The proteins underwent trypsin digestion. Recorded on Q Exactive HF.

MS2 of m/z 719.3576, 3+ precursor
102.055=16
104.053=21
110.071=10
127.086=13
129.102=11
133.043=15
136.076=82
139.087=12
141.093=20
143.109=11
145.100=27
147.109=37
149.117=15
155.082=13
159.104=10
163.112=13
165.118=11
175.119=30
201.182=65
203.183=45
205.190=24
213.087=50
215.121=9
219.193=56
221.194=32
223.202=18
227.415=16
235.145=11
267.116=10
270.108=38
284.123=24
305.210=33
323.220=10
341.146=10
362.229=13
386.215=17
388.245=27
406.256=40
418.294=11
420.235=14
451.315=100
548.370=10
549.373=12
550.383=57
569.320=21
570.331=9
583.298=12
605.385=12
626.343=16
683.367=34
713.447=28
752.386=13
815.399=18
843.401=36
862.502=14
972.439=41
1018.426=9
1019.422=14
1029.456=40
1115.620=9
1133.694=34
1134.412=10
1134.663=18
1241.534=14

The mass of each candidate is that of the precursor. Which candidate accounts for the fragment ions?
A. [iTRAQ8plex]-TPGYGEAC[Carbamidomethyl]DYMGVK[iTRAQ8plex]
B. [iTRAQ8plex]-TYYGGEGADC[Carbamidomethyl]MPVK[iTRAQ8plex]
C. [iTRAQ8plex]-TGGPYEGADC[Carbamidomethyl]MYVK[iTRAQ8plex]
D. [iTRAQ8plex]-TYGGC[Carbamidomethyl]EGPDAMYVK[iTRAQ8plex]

Answer: D, [iTRAQ8plex]-TYGGC[Carbamidomethyl]EGPDAMYVK[iTRAQ8plex].

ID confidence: 99%
Peak assignments:
451.315: y1
136.076: Imm-Y
550.383: y2
972.439: b6
1029.456: b7
406.256: b1
270.108: internal GPD
843.401: b5
683.367: b4
305.210: tag ion
713.447: y3
284.123: internal EGP
104.053: Imm-M
569.320: b2
815.399: a5
102.055: Imm-E
626.343: b3
133.043: Imm-C(cam)
1241.534: b9
341.146: internal GPDA